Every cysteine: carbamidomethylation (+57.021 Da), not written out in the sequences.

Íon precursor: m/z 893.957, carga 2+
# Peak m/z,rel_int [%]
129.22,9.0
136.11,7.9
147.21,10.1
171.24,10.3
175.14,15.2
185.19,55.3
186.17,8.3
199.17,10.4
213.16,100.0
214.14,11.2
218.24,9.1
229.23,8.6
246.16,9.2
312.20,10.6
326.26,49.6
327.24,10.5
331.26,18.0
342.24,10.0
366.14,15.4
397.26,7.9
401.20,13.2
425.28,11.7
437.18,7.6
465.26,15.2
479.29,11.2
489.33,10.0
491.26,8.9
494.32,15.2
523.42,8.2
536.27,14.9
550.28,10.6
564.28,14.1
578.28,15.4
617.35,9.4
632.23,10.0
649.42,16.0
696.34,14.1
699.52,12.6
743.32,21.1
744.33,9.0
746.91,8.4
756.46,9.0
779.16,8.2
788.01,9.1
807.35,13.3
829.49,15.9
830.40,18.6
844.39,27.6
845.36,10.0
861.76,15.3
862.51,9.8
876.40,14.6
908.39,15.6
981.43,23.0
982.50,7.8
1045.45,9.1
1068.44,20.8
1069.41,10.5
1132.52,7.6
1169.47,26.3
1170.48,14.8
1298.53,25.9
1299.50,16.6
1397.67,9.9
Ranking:
  IVLVETSHTGNM[+15.9949]GSVAR (99%)
Elemental formula: C74H127N23O26S
Monoisotopic mass: 1785.9043 Da
Intensity explained: 40%
Cleavages seen: 11 of 16
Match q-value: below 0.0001
Protein: tRNA (cytidine/uridine-2'-O-)-methyltransferase TrmJ (trmJ, Q8XA83)
Observed mass: 1785.899 Da
Fragment matches:
175.14 y1
185.19 a2
213.16 b2
246.16 y2
326.26 b3
397.26 a4
425.28 b4
489.33 y5
523.42 y10++
536.27 b5-H2O
617.35 y12++
788.01 y15++
807.35 y8
908.39 y9
1045.45 y10
1132.52 y11
1298.53 b12
1299.50 b12 iso1

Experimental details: The analysed material came from Escherichia coli. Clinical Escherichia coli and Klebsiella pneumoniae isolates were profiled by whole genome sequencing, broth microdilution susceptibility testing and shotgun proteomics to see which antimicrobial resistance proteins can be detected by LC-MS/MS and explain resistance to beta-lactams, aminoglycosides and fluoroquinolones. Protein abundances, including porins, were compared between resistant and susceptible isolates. Sample details: material: cell pellet; medium: Mueller-Hinton II broth; time: overnight culture. The protein sample was treated with trypsin for digestion. The mass spectrometer used was Orbitrap Fusion Lumos, with HCD as the fragmentation method. Fragment masses are of low resolution, good to about 0.5 m/z.